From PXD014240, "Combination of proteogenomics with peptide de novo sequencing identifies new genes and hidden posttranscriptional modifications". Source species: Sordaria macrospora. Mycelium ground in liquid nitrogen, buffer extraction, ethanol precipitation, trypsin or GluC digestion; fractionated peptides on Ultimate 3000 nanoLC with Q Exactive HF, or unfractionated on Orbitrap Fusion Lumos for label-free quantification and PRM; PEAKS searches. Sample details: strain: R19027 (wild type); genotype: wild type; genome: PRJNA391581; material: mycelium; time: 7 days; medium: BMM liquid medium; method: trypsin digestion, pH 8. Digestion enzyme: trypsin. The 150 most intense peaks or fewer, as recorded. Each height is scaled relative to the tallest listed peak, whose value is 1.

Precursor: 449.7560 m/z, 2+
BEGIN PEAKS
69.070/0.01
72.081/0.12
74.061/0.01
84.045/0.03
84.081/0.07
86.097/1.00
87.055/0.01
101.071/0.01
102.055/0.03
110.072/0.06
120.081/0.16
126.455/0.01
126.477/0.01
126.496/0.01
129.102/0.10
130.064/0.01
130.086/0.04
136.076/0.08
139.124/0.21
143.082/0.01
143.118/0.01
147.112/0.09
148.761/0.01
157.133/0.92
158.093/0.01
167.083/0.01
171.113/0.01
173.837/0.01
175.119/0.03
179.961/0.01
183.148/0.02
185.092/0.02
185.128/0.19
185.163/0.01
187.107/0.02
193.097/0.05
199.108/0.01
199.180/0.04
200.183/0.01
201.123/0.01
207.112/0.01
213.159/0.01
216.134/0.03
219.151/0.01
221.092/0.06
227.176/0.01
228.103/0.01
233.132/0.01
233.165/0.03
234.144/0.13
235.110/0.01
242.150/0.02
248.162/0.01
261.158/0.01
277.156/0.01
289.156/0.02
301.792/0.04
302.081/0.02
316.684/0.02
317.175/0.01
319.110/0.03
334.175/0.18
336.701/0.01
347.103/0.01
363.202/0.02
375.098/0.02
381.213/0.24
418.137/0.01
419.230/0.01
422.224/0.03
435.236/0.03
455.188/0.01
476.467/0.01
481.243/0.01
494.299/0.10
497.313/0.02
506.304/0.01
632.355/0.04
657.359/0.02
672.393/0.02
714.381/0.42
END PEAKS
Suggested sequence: ALGYIFSK - 0.99
Modified residues: none
Molecular formula: C44H67N9O11
Calculated mass: 897.4960 Da
Error: +1.6 ppm
Explained intensity: 78%
Bonds covered: 6 of 7
From protein: assimilatory sulfite reductase (NADPH) (SMACR_00661, A0A8S8ZWQ2)
Location: 75-82
Order not shown by the fragments: A1-L2
Ions assigned:
147.112,y1
234.144,y2
381.213,y3
494.299,y4
657.359,y5
714.381,y6
185.128,b2
242.150,b3
129.102,y1-H2O
130.086,y1-NH3
216.134,y2-H2O
363.202,y3-H2O
157.133,a2
143.118,int. LG-CO
171.113,int. LG
193.097,int. GY-CO
207.112,int. FS-CO
221.092,int. GY
233.165,int. IF-CO
235.110,int. FS
261.158,int. IF
277.156,int. YI
334.175,int. LGY
481.243,int. GYIF
84.081,K-NH3 immonium
86.097,L/I immonium
120.081,F immonium
136.076,Y immonium